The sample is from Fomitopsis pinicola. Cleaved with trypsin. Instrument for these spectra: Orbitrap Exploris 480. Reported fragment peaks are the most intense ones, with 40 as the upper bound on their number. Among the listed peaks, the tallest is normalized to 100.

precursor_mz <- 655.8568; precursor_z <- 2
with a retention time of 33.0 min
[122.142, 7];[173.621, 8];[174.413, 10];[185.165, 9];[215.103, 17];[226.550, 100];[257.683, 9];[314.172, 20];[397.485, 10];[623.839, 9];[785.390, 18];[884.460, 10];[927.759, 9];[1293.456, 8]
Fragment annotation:
314.172  b3+
785.390  y8+
215.103  b2+
884.460  y9+
Best candidate: VDVLVNNAGNAPK
Confidence: probable
Modified residues: none
Calculated mass: 1309.6990 Da
Precursor error: +0.0 ppm
Backbone bonds with an ion: 4 of 12
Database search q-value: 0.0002
Protein match: NAD-binding protein (FOMPIDRAFT_1037691, S8DZ81)
Residues: 89-101
Neutral mass: 1309.699 Da